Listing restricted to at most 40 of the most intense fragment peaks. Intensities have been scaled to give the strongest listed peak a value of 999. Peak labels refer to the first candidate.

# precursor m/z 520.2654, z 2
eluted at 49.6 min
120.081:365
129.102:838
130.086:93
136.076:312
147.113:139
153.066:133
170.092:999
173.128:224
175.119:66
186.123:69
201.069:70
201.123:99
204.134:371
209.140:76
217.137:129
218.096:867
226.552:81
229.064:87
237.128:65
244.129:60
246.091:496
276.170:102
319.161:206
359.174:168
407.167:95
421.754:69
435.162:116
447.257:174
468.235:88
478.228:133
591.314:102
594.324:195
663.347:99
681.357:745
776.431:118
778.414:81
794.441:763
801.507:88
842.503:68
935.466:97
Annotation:
- y(1) +K, 147.11
- y(2) +G, 204.13
- y(3) +D, 319.16
- y(4) +K, 447.26
- y(5) +F, 594.32
- y(6) +S, 681.36
- y(7) +L, 794.44
- b(2) +NM, 246.09
- b(3) +L, 359.17
- y(1)-H2O, 129.10
- y(1)-NH3, 130.09
- y(2)-H2O, 186.12
- y(6)-H2O, 663.35
- y(7)-H2O, 776.43
- b(2)-NH3, 229.06
- a(2), 218.10
- LS-CO internal, 173.13
- LS internal, 201.12
- KD internal, 244.13
- FK internal, 276.17
- SFKD internal, 478.23
- immonium F, 120.08
Assignment: NMLSFKDGK
Certainty: confident, 99%
Mass error: -0.5 ppm
Backbone bonds with an ion: 7 of 8
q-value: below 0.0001
Protein: 5'-nucleotidase/2',3'-cyclic phosphodiesterase-like hydrolase (Ferpe_1001, H9UC67)
Residues: 413-421
Measured neutral mass: 1038.516 Da
Termini: one end was not made by the enzyme

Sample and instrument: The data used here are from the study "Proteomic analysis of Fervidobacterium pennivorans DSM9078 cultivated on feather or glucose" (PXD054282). Species sampled: Fervidobacterium pennivorans DSM 9078. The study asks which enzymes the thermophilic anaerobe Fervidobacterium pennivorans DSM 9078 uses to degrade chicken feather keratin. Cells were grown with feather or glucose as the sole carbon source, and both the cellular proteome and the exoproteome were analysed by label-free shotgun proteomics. The digest was prepared with trypsin. Note that the instrument was Orbitrap Exploris 480.